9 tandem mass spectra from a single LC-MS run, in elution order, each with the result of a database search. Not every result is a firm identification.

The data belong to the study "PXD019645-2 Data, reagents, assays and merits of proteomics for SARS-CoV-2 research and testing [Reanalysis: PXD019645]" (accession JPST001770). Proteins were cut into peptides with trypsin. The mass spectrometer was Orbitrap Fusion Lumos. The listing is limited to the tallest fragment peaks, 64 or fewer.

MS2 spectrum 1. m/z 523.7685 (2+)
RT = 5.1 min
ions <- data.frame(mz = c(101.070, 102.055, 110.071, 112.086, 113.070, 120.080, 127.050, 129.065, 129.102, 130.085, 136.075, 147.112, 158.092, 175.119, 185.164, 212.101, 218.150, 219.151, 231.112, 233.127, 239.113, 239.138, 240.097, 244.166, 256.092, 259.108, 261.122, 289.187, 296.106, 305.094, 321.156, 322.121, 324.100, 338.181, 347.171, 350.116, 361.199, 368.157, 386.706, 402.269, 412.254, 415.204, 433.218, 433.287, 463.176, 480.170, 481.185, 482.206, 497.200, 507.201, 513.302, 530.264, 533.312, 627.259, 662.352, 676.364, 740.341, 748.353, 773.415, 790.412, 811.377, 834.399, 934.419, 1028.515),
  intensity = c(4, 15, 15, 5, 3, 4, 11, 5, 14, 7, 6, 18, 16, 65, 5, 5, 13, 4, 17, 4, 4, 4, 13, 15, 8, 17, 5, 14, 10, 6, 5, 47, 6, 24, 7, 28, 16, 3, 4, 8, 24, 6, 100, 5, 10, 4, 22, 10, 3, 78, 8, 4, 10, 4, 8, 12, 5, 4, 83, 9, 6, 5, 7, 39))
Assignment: QQQEMLAAK (0.90)
Theoretical neutral mass: 1045.5226 Da
Cleavages seen: 7 of 8
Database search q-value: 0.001
Explained peaks:
mz,ion
101.070,a1
102.055,Imm-E
129.102,y1-H2O
130.085,y1-NH3
147.112,y1
218.150,y2
219.151,y2 13C
239.113,b2-H2O
240.097,b2-NH3
289.187,y3
368.157,b3-NH3
386.706,y7-H2O^2
402.269,y4
497.200,b4-NH3
533.312,y5
627.259,b5-H2O
662.352,y6
740.341,b6-H2O
790.412,y7
811.377,b7-H2O

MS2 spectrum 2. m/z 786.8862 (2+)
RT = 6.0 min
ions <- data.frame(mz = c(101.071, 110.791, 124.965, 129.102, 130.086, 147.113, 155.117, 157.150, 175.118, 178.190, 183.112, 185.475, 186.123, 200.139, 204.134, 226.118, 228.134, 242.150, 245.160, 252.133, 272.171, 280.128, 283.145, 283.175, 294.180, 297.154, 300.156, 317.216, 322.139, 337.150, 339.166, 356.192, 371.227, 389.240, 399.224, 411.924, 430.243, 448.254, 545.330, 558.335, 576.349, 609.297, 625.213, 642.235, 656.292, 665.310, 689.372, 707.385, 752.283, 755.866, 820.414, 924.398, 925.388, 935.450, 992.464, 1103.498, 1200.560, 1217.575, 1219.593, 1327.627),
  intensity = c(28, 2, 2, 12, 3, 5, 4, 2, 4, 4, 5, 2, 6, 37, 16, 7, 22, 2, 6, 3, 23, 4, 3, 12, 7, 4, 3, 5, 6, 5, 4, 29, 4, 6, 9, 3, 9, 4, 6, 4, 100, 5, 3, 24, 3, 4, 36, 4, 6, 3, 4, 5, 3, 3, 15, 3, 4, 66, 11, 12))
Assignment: NLQPQGDEDPGKFK (0.99)
Theoretical neutral mass: 1571.7580 Da
Cleavages seen: 8 of 13
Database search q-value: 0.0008
Explained peaks:
mz,ion
101.071,Imm-Q
129.102,y1-H2O
130.086,y1-NH3
147.113,y1
186.123,int(GK)
200.139,a2
226.118,int(QP)
228.134,b2
242.150,int(LQ)
283.175,int(PGK)
294.180,y2
339.166,b3-NH3
356.192,b3
430.243,int(PGKF)
576.349,y5
609.297,y11^2
642.235,int(PQGDED)
820.414,y7
935.450,y8
992.464,y9
1103.498,y10-NH3
1200.560,y11-NH3
1217.575,y11
1327.627,y12-H2O

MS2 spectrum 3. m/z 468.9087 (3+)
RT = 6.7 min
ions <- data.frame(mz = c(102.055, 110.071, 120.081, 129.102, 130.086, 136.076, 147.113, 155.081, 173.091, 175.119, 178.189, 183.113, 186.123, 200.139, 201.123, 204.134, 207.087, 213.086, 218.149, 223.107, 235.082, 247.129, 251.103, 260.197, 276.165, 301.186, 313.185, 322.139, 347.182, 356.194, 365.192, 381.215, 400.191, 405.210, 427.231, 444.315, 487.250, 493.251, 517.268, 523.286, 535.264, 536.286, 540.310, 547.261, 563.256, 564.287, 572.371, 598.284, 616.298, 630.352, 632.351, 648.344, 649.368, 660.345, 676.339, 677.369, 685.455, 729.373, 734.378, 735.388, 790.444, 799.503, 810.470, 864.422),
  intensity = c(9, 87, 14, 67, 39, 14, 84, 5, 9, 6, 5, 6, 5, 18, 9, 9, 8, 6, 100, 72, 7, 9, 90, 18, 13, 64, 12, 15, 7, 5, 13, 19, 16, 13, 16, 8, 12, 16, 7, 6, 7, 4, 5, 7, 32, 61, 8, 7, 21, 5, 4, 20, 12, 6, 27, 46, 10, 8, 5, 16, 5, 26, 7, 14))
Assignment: QRDYILEGEPGK (0.99)
Theoretical neutral mass: 1403.7045 Da
Cleavages seen: 8 of 11
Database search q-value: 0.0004
Explained peaks:
mz,ion
102.055,Imm-E
129.102,y1-H2O
130.086,y1-NH3
136.076,Imm-Y
147.113,y1
186.123,y2-H2O
204.134,y2
301.186,y3
365.192,y7^2
400.191,b3
487.250,y5
535.264,a4
563.256,b4
598.284,y6-H2O
616.298,y6
648.344,a5
676.339,b5
729.373,y7

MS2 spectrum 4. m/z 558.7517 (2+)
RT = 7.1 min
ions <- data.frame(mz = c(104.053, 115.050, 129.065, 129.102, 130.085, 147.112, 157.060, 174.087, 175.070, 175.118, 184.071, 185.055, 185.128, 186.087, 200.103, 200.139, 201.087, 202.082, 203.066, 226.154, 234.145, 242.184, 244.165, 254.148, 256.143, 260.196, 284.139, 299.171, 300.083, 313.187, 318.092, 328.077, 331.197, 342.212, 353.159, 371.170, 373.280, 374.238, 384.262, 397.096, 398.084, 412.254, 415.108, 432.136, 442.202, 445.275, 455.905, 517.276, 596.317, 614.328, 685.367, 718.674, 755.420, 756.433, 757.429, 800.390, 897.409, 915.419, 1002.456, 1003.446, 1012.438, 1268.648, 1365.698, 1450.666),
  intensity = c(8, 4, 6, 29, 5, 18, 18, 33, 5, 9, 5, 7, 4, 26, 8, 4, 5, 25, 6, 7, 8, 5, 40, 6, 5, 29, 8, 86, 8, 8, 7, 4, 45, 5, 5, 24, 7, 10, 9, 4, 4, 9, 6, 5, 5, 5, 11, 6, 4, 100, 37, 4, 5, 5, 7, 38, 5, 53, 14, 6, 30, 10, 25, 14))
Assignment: NSDDAPWSPK (0.99)
Theoretical neutral mass: 1115.4884 Da
Cleavages seen: 9 of 9
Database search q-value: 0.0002
Explained peaks:
mz,ion
129.102,y1-H2O
130.085,y1-NH3
147.112,y1
174.087,a2
175.070,int(SD-CO)
184.071,b2-H2O
185.055,b2-NH3
202.082,b2
203.066,int(SD)
226.154,y2-H2O
244.165,y2
256.143,int(PW-CO)
284.139,int(PW)
300.083,b3-NH3
313.187,y3-H2O
318.092,int(SDD)
331.197,y3
353.159,int(PWS-H2O)
371.170,int(PWS)
415.108,b4-NH3
432.136,b4
517.276,y4
596.317,y5-H2O
614.328,y5
685.367,y6
800.390,y7
897.409,y8-H2O
915.419,y8
1002.456,y9

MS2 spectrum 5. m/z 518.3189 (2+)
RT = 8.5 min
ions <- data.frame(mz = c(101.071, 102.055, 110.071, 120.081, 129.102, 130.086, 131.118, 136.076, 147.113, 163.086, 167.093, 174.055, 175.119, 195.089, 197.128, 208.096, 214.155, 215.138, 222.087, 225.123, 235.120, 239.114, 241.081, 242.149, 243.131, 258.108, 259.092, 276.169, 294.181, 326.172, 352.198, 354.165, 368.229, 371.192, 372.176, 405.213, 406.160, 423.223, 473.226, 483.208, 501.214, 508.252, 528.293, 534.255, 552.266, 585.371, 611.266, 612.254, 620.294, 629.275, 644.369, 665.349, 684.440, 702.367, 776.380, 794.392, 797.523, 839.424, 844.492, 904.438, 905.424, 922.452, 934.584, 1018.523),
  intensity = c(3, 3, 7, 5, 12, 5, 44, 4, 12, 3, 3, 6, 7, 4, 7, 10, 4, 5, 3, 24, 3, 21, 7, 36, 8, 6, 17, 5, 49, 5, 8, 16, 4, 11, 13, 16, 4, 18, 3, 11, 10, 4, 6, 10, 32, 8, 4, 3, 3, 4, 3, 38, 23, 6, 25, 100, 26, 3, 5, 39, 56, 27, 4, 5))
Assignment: THIVSIPLR (0.90)
Theoretical neutral mass: 1034.6237 Da
Cleavages seen: 5 of 8
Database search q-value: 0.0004
Explained peaks:
mz,ion
110.071,Imm-H
175.119,y1
239.114,b2
352.198,b3
368.229,y3-NH3
585.371,y5
684.440,y6
797.523,y7
934.584,y8

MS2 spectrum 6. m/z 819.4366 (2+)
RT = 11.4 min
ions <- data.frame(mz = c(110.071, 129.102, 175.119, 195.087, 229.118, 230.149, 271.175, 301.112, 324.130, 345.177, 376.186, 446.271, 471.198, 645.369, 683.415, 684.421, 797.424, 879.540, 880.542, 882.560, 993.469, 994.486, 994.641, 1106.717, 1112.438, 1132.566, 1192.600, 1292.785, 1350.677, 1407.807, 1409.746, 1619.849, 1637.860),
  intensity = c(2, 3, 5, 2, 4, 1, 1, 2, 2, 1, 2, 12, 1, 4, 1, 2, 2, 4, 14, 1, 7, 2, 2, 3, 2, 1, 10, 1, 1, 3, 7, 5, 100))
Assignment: VEFLRPSFTDGTIR (0.90)
Theoretical neutral mass: 1636.8573 Da
Cleavages seen: 6 of 13
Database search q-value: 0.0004
Explained peaks:
mz,ion
175.119,y1
229.118,b2
271.175,y2-NH3
376.186,b3
446.271,y4
645.369,b5
1132.566,y10-NH3
1192.600,b10
1350.677,b12
1409.746,y12
1637.860,precursor

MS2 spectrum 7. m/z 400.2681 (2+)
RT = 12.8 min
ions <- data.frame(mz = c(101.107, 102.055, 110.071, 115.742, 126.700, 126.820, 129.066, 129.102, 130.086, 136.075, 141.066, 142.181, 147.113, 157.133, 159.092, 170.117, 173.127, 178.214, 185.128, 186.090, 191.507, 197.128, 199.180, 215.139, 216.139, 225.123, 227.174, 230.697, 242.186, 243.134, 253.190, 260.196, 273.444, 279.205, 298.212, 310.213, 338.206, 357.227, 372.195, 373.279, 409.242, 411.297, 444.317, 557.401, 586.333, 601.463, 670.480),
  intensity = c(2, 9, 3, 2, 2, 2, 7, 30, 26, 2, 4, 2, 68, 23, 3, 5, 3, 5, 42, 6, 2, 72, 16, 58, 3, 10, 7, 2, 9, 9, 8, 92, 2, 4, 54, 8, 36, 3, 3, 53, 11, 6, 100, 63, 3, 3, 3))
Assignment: ELLALLK (0.25) or EILAILK (0.25) or EILALLK (0.25) or ELIALLK (0.25)
Explained peaks (first sequence):
mz,ion
101.107,Imm-K
102.055,a1
129.102,y1-H2O
130.086,y1-NH3
147.113,y1
157.133,int(LA-CO)
185.128,int(LA)
199.180,int(LL-CO)
215.139,a2
225.123,b2-H2O
227.174,int(LL)
242.186,y2-H2O
243.134,b2
260.196,y2
279.205,y5^2
298.212,int(LLA)
338.206,b3-H2O
373.279,y3
409.242,b4-H2O
411.297,int(LLAL)
444.317,y4
557.401,y5
670.480,y6

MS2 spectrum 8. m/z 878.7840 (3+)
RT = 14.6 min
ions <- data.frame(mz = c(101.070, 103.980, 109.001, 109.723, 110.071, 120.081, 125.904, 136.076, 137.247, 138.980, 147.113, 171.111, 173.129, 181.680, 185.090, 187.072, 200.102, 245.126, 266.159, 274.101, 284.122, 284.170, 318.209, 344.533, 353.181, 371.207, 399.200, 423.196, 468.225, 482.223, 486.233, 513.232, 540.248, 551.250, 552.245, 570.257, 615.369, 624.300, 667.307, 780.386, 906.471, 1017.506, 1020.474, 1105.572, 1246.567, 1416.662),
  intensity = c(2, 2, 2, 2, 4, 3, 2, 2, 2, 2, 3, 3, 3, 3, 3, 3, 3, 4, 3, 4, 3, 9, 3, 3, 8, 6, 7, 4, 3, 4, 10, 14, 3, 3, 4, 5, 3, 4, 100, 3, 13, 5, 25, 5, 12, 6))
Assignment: [Gln->pyro-Glu]-QLQESLSHNPELGLAQGSFAFIHK (0.90)
Theoretical neutral mass: 2633.3238 Da
Cleavages seen: 10 of 23
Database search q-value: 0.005
Explained peaks:
mz,ion
101.070,Imm-Q
110.071,Imm-H
120.081,Imm-F
147.113,y1
266.159,y2-H2O
284.170,y2
353.181,b3
482.223,b4
551.250,b5-H2O
615.369,y5
906.471,y8
1017.506,y9-NH3
1020.474,b9
1105.572,y10
1246.567,b11
1416.662,b13

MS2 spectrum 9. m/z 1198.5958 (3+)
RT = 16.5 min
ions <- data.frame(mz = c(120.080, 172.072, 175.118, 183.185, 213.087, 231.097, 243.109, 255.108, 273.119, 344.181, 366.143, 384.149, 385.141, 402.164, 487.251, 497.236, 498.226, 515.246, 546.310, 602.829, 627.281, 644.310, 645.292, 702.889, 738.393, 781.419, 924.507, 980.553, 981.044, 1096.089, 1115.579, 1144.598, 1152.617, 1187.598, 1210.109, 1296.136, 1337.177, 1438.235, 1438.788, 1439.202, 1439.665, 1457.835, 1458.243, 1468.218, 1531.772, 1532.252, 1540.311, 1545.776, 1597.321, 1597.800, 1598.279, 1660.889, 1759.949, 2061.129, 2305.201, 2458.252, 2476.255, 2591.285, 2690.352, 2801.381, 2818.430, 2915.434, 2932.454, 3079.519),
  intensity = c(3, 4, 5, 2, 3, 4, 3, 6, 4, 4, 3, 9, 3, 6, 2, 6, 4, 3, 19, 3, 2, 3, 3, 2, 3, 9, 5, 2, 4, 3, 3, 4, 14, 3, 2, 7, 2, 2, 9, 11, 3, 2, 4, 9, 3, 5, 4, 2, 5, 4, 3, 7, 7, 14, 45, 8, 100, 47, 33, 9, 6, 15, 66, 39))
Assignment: GNTELFGGQVDGDNETLSVVSASLASASLLDTNRR (0.99)
Theoretical neutral mass: 3592.7605 Da
Cleavages seen: 19 of 34
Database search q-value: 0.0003
Explained peaks:
mz,ion
120.080,Imm-F
172.072,b2
175.118,y1
213.087,int(TE-H2O)
231.097,int(TE)
243.109,int(GGQ)
255.108,b3-H2O
273.119,b3
344.181,int(TEL)
384.149,b4-H2O
385.141,b4-NH3
402.164,b4
487.251,a5
497.236,b5-H2O
498.226,b5-NH3
515.246,b5
546.310,y4
644.310,b6-H2O
645.292,b6-NH3
781.419,y15^2
980.553,y19^2
1115.579,y10-NH3
1152.617,y22^2
1210.109,y23^2
1296.136,y25^2
1337.177,y26-NH3^2
1438.235,y28^2
1531.772,y30-NH3^2
1660.889,y16
1759.949,y17
2061.129,y20
2458.252,y24-H2O
2476.255,y24
2591.285,y25
2690.352,y26
2801.381,y27-NH3
2818.430,y27
2915.434,b30-H2O
2932.454,y29
3079.519,y30